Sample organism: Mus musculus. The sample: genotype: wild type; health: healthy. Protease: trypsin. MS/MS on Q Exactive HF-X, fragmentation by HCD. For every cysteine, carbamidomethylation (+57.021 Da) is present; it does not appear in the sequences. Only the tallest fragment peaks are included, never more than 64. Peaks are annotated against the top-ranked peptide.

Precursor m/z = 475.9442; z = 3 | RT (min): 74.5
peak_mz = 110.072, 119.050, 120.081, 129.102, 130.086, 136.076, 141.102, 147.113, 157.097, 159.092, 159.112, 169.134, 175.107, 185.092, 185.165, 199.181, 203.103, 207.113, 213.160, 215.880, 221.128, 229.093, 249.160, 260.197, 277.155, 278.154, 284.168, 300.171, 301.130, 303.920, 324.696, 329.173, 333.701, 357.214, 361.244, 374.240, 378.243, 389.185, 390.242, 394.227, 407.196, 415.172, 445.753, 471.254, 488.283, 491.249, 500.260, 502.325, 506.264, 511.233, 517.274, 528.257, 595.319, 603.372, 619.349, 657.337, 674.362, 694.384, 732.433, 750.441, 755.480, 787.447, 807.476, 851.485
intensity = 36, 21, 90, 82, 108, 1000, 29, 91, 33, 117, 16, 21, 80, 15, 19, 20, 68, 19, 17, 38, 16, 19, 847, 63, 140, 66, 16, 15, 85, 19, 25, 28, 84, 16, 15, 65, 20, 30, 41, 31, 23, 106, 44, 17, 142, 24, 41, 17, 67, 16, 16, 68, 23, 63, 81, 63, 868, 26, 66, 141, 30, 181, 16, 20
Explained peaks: y1+ +K (147.113); y2+ +M (278.154); y3+ +E (407.196); y4+ +V (506.264); y5+ +L (619.349); y6+ +L (732.433); b5+ (595.319); b6+ +V (694.384); b7+ +L (807.476); y1-H2O+ (129.102); y1-NH3+ (130.086); y3-H2O+ (389.185); H immonium (110.072)
Peptide matches:
- HKELSVLLVEMK, probability 0.90
Formula: C64H112N16O18S
Monoisotopic mass: 1424.8061 Da
Intensity explained: 13%
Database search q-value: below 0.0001
From protein: Golgb1 protein (Golgb1, B2RWW2)
Measured neutral mass: 1424.811 Da
Residues whose order the peaks leave open: H1-S5
Further peaks fit a co-eluting peptide: YLWNNIK, charge 2, m/z 475.76; its peaks: y2+ (260.197); b2+ (277.155); y3+ (374.240); y4+ (488.283); y5+ (674.362); y6+ (787.447)